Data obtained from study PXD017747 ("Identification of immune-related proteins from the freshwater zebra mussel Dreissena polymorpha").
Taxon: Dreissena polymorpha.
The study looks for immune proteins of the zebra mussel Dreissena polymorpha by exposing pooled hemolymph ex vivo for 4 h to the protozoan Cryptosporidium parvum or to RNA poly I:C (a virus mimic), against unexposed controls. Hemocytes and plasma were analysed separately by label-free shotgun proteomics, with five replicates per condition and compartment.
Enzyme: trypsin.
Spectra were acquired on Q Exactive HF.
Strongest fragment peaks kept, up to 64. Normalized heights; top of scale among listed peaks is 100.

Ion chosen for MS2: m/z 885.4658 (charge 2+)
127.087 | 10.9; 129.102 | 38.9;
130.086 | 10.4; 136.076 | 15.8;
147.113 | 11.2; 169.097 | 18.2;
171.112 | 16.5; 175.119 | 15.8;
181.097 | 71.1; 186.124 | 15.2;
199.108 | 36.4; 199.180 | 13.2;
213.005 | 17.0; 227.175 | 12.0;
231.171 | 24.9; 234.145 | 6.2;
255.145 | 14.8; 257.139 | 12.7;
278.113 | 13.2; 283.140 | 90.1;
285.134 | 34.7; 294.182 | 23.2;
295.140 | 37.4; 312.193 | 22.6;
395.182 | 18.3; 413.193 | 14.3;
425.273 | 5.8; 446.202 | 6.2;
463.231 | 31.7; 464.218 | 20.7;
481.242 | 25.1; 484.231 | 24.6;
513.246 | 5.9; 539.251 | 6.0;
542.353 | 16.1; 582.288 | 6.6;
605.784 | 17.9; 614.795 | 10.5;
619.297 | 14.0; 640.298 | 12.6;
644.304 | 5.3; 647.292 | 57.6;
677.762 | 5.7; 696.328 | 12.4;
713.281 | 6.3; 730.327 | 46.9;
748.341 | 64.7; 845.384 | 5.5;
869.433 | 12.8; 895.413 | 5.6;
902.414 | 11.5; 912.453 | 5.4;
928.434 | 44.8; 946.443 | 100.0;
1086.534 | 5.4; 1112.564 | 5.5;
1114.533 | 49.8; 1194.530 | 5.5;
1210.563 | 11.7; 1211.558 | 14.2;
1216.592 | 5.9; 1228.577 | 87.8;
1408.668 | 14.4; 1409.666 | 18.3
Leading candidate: HFQAYTPTPANPTILV - 0.99
Monoisotopic mass: 1768.9148 Da; Precursor mass error: +1.3 ppm; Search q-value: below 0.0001; Protein: RRM domain-containing protein (DPMN_063662, A0A9D4CAY4); Taxon: Dreissena polymorpha; Residues the ladder does not order: H1-F2, P7-T8, P9-A10, P12-I14, L15-V16
Explained peaks: 231.171 [y2 +LV], 542.353 [y5 +PTI], 285.134 [b2 +HF], 413.193 [b3 +Q], 484.231 [b4 +A], 647.292 [b5 +Y], 748.341 [b6 +T], 946.443 [b8 +PT], 1114.533 [b10 +PA], 1228.577 [b11 +N], 614.795 [b11++], 395.182 [b3-H2O], 730.327 [b6-H2O], 928.434 [b8-H2O], 513.246 [b9-H2O++], 1210.563 [b11-H2O], 1211.558 [b11-NH3], 605.784 [b11-H2O++], 1408.668 [b13-H2O], 257.139 [a2], 619.297 [a5], 1086.534 [a10], 169.097 [int PA], 171.112 [int TP-CO], 181.097 [int TP-H2O], 199.108 [int TP], 199.180 [int IL-CO], 227.175 [int IL], 283.140 [int PAN], 294.182 [int PTI-H2O], 312.193 [int PTI], 425.273 [int PTIL], 481.242 [int PTPAN], 136.076 [Imm-Y], 1409.666 [b13-H2O M+1]